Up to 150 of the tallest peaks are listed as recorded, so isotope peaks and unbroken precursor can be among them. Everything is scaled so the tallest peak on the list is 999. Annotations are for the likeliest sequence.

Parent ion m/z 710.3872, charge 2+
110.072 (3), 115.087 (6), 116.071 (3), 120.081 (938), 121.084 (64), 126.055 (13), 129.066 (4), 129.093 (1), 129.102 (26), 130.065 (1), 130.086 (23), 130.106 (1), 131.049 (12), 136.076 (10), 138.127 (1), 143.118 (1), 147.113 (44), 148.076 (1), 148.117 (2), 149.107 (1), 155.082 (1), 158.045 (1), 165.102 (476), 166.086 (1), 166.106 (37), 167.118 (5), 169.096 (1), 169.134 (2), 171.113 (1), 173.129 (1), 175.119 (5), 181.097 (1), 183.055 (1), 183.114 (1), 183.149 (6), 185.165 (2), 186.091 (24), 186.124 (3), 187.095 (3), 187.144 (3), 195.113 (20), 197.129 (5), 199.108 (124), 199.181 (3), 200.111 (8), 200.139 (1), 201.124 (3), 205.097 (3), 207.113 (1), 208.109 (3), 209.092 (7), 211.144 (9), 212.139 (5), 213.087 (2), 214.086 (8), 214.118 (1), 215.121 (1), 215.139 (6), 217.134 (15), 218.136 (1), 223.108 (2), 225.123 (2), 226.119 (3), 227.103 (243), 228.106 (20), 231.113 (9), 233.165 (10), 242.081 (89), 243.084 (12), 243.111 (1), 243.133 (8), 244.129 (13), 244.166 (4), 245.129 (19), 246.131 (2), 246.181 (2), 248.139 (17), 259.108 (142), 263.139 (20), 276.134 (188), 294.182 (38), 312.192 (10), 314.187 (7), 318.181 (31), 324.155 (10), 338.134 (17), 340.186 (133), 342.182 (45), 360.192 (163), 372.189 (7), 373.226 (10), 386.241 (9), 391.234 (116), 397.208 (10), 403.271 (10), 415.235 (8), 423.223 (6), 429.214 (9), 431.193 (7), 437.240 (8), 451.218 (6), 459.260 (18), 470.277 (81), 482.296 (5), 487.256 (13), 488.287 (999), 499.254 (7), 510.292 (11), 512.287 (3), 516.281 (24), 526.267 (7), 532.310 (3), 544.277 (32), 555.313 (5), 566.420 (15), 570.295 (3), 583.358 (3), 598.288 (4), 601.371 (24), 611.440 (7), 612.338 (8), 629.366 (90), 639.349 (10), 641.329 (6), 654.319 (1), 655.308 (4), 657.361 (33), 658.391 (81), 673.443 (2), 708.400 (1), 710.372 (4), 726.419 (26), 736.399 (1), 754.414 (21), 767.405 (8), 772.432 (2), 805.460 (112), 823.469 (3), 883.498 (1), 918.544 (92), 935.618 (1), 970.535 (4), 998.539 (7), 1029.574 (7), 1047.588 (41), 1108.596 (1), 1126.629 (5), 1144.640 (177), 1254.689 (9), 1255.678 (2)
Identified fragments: 147.11 -> y1 +K | 294.18 -> y2 +F | 391.23 -> y3 +P | 488.29 -> y4 +P | 601.37 -> y5 +L | 658.39 -> y6 +G | 805.46 -> y7 +F | 918.54 -> y8 +L | 1047.59 -> y9 +E | 1144.64 -> y10 +P | 276.13 -> b2 +FQ | 129.10 -> y1-H2O | 130.09 -> y1-NH3 | 373.23 -> y3-H2O | 470.28 -> y4-H2O | 1029.57 -> y9-H2O | 1126.63 -> y10-H2O | 1254.69 -> y11-H2O | 259.11 -> b2-NH3 | 598.29 -> b5-NH3 | 248.14 -> a2 | 143.12 -> internal GL-CO | 167.12 -> internal PP-CO | 171.11 -> internal GL | 183.15 -> internal LP-CO | 195.11 -> internal PP | 199.11 -> internal PE-CO | 205.10 -> internal FG | 209.09 -> internal PE-H2O | 211.14 -> internal LP | 215.14 -> internal EL-CO | 217.13 -> internal PF-CO | 225.12 -> internal EL-H2O | 226.12 -> internal QP | 227.10 -> internal PE | 243.13 -> internal EL | 245.13 -> internal PF | 318.18 -> internal LFG | 340.19 -> internal PEL | 342.18 -> internal PPF | 415.24 -> internal FGLP | 487.26 -> internal PELF | 544.28 -> internal PELFG | 657.36 -> internal PELFGL | 120.08 -> immonium F | 121.08 -> immonium F+i | 130.11 -> y1-H2O+i | 148.12 -> y1+i | 200.11 -> internal PE-CO+i | 218.14 -> internal PF-CO+i | 228.11 -> internal PE+i | 246.13 -> internal PF+i
Possible peptides:
* FQPELFGLPPFK (confidence 0.99)
Mods: none
Molecular formula: C72H102N14O16
Matched intensity: 74%
Cleavages seen: 10 of 11
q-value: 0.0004
Source protein: Probable pseudouridine-5'-phosphatase (LOC118262816, A0A2H1VEM3)
Observed mass: 1418.760 Da

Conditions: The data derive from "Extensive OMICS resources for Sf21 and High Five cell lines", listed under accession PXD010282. Organisms in this study: Spodoptera frugiperda and Trichoplusia ni. Sample conditions: strain: Sf21; material: cells; extract: tryptic peptides, high pH reversed-phase prefractionated; method: MaxQuant Andromeda peak list, HCD FTMS. The protease here was trypsin. Fragment peaks have been charge-reduced to 1+ wherever their charge could be determined.